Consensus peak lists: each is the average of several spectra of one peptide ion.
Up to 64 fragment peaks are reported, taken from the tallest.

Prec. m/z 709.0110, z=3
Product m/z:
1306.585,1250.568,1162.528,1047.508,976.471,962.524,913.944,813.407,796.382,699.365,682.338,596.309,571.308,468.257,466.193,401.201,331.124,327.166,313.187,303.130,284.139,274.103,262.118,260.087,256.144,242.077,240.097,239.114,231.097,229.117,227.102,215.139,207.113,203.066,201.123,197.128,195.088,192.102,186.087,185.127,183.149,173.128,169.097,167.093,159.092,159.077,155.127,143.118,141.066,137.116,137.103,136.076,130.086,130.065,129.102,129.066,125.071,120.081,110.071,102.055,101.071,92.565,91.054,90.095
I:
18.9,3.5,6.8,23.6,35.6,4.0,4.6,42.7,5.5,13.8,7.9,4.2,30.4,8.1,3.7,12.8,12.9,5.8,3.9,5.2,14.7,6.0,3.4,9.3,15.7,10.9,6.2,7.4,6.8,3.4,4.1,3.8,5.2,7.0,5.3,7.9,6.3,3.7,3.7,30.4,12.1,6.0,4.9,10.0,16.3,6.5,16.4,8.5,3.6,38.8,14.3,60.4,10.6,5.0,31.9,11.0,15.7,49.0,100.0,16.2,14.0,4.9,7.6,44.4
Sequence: LGYTDRIGSDAYNQGLSER[Label:13C(6)15N(4)]
Probability correct: 99%
Next best: none close
Mods: a heavy SILAC label on R19; Intensity explained: 40%; Backbone bonds with an ion: 9 of 18; From protein: Outer membrane protein A (ompA, P0A910); Location: 258-276
Fragment annotation:
- y1, 185.127
- y3, 401.201
- y5, 571.308
- y6, 699.365
- y7, 813.407
- y8, 976.471
- y9, 1047.508
- y10, 1162.528
- y12, 1306.585
- y3-H2O++, 192.102
- y6-NH3, 682.338
- y7-NH3, 796.382
- a2, 143.118
- int GSD-H2O, 242.077
- int GSD, 260.087
- int SDA, 274.103
- int GSDA, 331.124
- imm(Q), 101.071
- imm(E), 102.055
- imm(Y), 136.076

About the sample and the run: The sample was taken from Escherichia coli. The experiment used HCD for fragmentation.